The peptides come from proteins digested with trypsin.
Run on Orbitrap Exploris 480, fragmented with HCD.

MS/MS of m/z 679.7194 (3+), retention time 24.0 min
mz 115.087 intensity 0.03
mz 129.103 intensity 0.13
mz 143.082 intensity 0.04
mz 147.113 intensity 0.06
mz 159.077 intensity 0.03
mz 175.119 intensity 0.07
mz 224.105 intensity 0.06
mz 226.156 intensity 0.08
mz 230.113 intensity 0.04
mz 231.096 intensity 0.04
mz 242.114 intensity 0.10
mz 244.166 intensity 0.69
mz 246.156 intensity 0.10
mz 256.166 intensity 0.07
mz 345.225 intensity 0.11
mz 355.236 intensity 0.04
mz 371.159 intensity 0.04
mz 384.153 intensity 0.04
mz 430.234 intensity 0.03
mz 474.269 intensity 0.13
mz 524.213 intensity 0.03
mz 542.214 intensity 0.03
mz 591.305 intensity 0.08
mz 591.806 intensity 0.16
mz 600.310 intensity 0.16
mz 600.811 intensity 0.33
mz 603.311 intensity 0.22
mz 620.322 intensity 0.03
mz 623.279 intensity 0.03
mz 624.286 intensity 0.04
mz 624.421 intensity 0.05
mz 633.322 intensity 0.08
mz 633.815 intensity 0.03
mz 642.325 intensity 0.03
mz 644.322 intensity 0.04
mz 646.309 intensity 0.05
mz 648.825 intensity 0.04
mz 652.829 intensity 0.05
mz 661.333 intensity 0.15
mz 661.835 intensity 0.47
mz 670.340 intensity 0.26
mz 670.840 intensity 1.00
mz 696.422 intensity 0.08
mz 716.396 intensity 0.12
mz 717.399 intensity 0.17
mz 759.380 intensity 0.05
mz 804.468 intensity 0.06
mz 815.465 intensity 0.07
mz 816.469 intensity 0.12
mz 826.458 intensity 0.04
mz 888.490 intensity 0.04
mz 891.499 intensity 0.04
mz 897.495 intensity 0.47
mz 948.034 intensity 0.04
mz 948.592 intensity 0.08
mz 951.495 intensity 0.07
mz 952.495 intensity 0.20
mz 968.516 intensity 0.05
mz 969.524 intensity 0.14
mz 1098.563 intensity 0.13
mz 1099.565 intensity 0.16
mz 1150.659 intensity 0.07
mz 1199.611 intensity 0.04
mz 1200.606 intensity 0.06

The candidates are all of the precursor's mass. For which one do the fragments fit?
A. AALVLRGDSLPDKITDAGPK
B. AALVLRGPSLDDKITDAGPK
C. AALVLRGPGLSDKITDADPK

Choice C, AALVLRGPGLSDKITDADPK. Matched b and y ion counts: 9 for A, 9 for B and 16 for C.

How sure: 99%
Annotated peaks: 244.166: y2 | 897.495: b18(2+) | 670.340: y13-17(2+) | 129.103: y1-18 | 226.156: y2-18 | 696.422: b14(2+) | 948.592: b10 | 256.166: b3 | 1150.659: b12 | 804.468: b16(2+) | 147.113: y1 | 759.380: y7 | 624.421: b6 | 646.309: y6 | 888.490: b18-18(2+) | 948.034: y18(2+) | 143.082: b2 | 355.236: b4 | 891.499: y17(2+) | 115.087: a2 | 430.234: y4